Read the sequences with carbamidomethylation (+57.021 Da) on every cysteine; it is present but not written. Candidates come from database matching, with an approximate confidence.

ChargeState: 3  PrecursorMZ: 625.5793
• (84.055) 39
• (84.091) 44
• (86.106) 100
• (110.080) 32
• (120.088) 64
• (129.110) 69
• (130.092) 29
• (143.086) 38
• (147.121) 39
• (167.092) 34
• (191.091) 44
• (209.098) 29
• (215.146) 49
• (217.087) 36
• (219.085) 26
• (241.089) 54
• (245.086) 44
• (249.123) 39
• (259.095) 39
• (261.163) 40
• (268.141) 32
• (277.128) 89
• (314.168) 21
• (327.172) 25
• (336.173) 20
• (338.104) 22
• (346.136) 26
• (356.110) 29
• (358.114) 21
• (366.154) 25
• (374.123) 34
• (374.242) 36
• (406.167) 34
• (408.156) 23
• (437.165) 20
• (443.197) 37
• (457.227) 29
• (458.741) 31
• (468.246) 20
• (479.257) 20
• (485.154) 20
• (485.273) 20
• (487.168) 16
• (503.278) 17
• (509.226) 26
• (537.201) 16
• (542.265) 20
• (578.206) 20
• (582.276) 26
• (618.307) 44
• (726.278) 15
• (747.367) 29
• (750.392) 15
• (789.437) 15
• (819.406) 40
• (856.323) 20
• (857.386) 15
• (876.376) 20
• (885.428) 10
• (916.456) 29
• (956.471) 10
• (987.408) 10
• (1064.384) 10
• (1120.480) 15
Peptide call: SMFEEMDEEEDELNK
Match confidence: 99%
PTMs: none; Elemental formula: C76H115N17O34S2; Monoisotopic mass: 1873.7234 Da; Matched intensity: 20%; Cleavages seen: 10 of 14; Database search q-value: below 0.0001; Order taken from the database: S1-M2, E4-M6, D7-E8
Ions assigned: y1-NH3 (130.092), y1 (147.121), a2 (191.091), b2 (219.085), y2 (261.163), b3 (366.154), y3 (374.242), y4-H2O (485.273), y4 (503.278), y5 (618.307), y6 (747.367), y7 (876.376), y8-H2O (987.408), y9 (1120.480)

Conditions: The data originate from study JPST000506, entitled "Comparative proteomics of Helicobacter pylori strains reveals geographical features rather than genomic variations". Proteins were cut into peptides with trypsin.